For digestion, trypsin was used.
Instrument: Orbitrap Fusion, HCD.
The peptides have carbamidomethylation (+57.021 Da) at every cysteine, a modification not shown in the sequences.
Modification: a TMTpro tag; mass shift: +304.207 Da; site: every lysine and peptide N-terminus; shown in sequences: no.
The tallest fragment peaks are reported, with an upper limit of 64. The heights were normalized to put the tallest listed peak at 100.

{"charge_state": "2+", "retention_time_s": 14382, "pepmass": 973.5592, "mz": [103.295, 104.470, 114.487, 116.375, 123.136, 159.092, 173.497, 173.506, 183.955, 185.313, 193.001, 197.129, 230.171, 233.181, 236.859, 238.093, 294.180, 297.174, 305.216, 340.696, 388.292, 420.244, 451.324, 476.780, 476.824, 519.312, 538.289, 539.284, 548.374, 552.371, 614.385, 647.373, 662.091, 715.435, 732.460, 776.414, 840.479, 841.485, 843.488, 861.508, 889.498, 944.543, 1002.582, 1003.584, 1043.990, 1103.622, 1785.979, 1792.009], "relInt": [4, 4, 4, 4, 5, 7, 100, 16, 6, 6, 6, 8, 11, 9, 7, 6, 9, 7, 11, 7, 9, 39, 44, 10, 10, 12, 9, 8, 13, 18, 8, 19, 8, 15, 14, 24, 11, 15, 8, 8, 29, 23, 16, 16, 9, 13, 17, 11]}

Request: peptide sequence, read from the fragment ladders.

With m/z 973.5592 and charge 2+, the precursor has a neutral mass of 1945.104 Da.

The y-ion series, read from the C-terminus, with a start of 19.018 (water plus a proton):
y1 451.324: +432.306 = K(+304.21)
y2 552.371: +101.047 = T
y3 715.435: +163.064 = Y
y4 843.488: +128.053 = Q
y5 944.543: +101.055 = T
Remaining mass between the last y ion and MH+: 1001.57 = a gap (residues unknown)

b ladder (N-terminus first), start = proton (1.007):
b1 420.244: +419.237 = D with the terminal +304.21
b2 519.312: +99.068 = V
b3 647.373: +128.061 = Q
b4 776.414: +129.041 = E
b5 889.498: +113.084 = L/I
b6 1002.582: +113.084 = L/I
b7 1103.622: +101.040 = T

Peptide: DVQELLTQYTK | calculated mass: 1945.102 Da. The steps do not tell L from I, so the letters chosen there are not shown by the ladders.

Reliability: confident
Fragment ions: 305.216 is intact tag, 420.244 is b1, 451.324 is y1, 519.312 is b2, 552.371 is y2, 647.373 is b3, 715.435 is y3, 776.414 is b4, 843.488 is y4, 861.508 is a5, 889.498 is b5, 944.543 is y5, 1002.582 is b6, 1003.584 is b6 M+1, 1103.622 is b7